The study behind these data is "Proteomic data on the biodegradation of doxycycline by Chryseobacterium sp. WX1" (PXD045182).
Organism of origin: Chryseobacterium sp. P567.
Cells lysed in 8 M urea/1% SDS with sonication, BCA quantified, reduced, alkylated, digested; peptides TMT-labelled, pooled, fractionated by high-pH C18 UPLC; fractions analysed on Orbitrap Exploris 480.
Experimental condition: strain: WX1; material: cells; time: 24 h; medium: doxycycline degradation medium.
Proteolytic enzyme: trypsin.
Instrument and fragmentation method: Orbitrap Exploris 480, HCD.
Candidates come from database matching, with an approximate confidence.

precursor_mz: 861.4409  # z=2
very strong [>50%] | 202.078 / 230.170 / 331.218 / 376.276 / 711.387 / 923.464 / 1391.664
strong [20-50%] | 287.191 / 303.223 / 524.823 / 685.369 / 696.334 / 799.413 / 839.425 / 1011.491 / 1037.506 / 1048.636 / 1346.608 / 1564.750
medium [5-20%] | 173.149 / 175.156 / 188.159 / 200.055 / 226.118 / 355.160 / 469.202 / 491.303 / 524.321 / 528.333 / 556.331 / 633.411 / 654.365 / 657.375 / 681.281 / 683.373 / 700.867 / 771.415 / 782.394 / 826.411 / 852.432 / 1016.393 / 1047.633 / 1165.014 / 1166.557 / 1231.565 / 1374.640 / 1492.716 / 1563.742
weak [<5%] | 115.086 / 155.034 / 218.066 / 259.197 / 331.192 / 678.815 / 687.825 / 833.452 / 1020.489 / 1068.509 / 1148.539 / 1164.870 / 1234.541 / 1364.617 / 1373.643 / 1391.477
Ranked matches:
1) (+229.16)-TPQENPDGYDK(+229.16) (confidence 0.99)
Modifications: a TMT 6/10/11-plex tag on the N-terminus and a TMT 6/10/11-plex tag on K11
Molecular formula: C69[13C]8H118N16[15N]2O26
Monoisotopic mass: 1720.8674 Da
Mass error: -0.1 ppm
Intensity explained: 71%
Bonds covered: 9 of 10
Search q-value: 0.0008
Precursor neutral mass: 1720.867 Da
Order taken from the database: P2-Q3
Labelled peaks:
m/z 376.276: y1 +K(+229.16)
m/z 491.303: y2 +D
m/z 654.365: y3 +Y
m/z 711.387: y4 +G
m/z 826.411: y5 +D
m/z 923.464: y6 +P
m/z 1037.506: y7 +N
m/z 1166.557: y8 +E
m/z 1391.664: y10 +PQ
m/z 696.334: y10^2+
m/z 331.218: b1 +(+229.16)-T
m/z 556.331: b3 +PQ
m/z 685.369: b4 +E
m/z 799.413: b5 +N
m/z 1011.491: b7 +PD
m/z 1068.509: b8 +G
m/z 1231.565: b9 +Y
m/z 1346.608: b10 +D
m/z 1020.489: y7-17
m/z 1148.539: y8-18
m/z 1373.643: y10-18
m/z 1374.640: y10-17
m/z 687.825: y10-17^2+
m/z 782.394: b5-17
m/z 303.223: a1
m/z 528.333: a3
m/z 657.375: a4
m/z 771.415: a5
m/z 852.432: parent-18^2+
m/z 226.118: internal-PQ
m/z 355.160: internal-PQE
m/z 469.202: internal-PQEN
m/z 681.281: internal-PQENPD
m/z 230.170: whole tag